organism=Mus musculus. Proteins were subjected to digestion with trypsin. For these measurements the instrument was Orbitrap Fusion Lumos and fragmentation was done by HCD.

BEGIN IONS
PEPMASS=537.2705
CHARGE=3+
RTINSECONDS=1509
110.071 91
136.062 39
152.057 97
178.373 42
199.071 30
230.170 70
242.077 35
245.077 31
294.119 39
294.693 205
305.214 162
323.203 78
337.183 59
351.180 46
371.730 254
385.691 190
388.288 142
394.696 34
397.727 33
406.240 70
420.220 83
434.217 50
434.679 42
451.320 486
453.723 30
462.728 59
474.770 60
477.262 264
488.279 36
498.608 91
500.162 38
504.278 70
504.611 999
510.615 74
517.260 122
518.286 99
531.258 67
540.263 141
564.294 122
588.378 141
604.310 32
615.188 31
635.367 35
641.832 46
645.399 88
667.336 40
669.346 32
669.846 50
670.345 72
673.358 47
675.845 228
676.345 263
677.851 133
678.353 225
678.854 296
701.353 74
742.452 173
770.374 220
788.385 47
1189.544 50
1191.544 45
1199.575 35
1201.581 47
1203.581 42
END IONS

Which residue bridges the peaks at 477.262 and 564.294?
The observed gap, 87.032, agrees with the residue mass of serine (S), 87.032.

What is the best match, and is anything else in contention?
(+304.21)-GDSHS(+79.97)PGHK(+304.21)
Probability: 99%

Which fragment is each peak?
110.071  imm(H)
294.693  y_2 2+
305.214  cleaved tag
323.203  y_3 2+
351.180  b_4 2+
371.730  y_4 2+
385.691  b_5-H3PO4 2+
406.240  y_5-H3PO4 2+
434.217  b_6-H3PO4 2+
434.679  b_5 2+
451.320  y_1
462.728  b_7-H3PO4 2+
474.770  y_6-H3PO4 2+
477.262  b_2
504.611  precursor-H3PO4 3+
518.286  y_7-H3PO4 2+
564.294  b_3
588.378  y_2
645.399  y_3
673.358  a_4
701.353  b_4
742.452  y_4
770.374  b_5-H3PO4

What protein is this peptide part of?
Serine/arginine repetitive matrix protein 2 (Srrm2, Q8BTI8), residues 2677 to 2685.